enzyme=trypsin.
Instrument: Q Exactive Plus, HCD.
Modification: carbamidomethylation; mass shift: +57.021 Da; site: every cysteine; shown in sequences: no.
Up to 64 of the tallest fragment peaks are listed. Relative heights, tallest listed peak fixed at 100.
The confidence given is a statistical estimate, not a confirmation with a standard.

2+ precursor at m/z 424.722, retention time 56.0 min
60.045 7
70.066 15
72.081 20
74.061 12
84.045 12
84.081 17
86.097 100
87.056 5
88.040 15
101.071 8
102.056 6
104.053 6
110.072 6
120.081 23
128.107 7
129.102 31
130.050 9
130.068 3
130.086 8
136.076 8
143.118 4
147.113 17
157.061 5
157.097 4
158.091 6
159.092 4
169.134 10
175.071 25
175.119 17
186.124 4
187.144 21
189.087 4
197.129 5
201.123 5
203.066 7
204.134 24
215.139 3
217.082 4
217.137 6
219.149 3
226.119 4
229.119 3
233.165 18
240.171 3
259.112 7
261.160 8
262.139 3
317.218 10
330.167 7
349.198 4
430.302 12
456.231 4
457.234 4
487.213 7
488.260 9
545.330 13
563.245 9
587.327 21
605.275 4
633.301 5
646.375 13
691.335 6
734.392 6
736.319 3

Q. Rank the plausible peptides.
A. DSTDLLGK
Posterior probability: 99%

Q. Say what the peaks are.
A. 147.113 y(1), 204.134 y(2), 317.218 y(3), 430.302 y(4), 545.330 y(5), 646.375 y(6), 203.066 b(2), 129.102 y(1)-H2O, 130.086 y(1)-NH3, 186.124 y(2)-H2O, 88.040 a(1), 175.071 a(2), 330.167 int TDL, 60.045 imm(S), 74.061 imm(T), 84.081 imm(K-NH3), 86.097 imm(L/I)

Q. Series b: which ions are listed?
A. b2.